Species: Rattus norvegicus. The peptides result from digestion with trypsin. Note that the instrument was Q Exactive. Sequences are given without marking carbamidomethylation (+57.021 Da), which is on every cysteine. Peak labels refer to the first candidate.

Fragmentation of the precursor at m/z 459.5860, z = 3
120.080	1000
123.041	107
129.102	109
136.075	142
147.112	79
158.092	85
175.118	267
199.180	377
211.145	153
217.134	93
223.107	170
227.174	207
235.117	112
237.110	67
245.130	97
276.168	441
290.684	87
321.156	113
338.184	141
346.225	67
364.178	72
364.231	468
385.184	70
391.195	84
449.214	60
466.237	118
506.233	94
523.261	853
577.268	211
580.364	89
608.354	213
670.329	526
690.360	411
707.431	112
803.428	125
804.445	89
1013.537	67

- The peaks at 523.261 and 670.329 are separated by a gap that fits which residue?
  The distance between the peaks is 147.068, which fits the residue mass of phenylalanine (F), 147.068.

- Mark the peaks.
  120.080 is Imm-F; 523.261 is y4+; 670.329 is y5+; 364.231 is b3+; 199.180 is a2+; 175.118 is y1+; 608.354 is b5+; 227.174 is b2+; 136.075 is Imm-Y; 338.184 is y2+; 466.237 is y3+; 321.156 is y2-NH3+; 707.431 is b6+; 235.117 is internal HP; 245.130 is internal PF; 506.233 is y4-NH3+; 217.134 is internal PF-CO; 158.092 is y1-NH3+; 346.225 is b3-H2O+; 1013.537 is y8+; 449.214 is y3-NH3+

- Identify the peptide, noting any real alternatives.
  LLHPFVFGQYR (prob. 0.99)

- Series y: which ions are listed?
  y1, y2, y3, y4, y5 and y8.

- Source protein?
  DENN domain containing 10 (Dennd10, A0ABK0LUV8), residues 75 to 85; number of other genes with the same peptide: 1.